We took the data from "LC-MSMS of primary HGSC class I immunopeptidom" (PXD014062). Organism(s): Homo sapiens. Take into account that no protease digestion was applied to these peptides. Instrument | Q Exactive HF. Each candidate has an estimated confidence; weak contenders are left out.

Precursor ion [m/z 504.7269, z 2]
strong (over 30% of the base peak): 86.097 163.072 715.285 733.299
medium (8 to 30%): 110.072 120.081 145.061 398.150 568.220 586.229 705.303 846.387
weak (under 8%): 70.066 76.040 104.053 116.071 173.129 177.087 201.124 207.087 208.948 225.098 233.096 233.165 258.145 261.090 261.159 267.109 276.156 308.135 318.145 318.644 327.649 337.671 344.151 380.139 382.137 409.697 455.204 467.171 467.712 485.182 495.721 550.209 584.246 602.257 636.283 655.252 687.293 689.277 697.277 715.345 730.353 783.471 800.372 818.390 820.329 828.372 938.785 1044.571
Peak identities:
| m/z | ion |
|---|---|
| 76.04 | y1 +G |
| 163.07 | y2 +S |
| 276.16 | y3 +L |
| 261.09 | b2 +ME |
| 398.15 | b3 +H |
| 485.18 | b4 +S |
| 586.23 | b5 +T |
| 733.30 | b6 +F |
| 846.39 | b7 +L |
| 145.06 | y2-H2O |
| 258.15 | y3-H2O |
| 730.35 | y7-H2O |
| 380.14 | b3-H2O |
| 467.17 | b4-H2O |
| 568.22 | b5-H2O |
| 715.29 | b6-H2O |
| 828.37 | b7-H2O |
| 233.10 | a2 |
| 705.30 | a6 |
| 818.39 | a7 |
| 495.72 | p-H2O^2 |
| 173.13 | internal-LS-CO |
| 201.12 | internal-LS |
| 207.09 | internal-HS-H2O |
| 225.10 | internal-HS |
| 233.17 | internal-FL-CO |
| 261.16 | internal-FL |
| 267.11 | internal-EH |
| 86.10 | immonium L/I |
| 104.05 | immonium M |
| 110.07 | immonium H |
| 120.08 | immonium F |
Candidates:
#1 MEHSTFLSG: very high
Molecular formula: C43H65N11O15S
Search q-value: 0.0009
From protein: T-cell surface glycoprotein CD3 delta chain (CD3D, P04234)
Species: Homo sapiens
Measured neutral mass: 1007.439 Da
Order taken from the database: M1-E2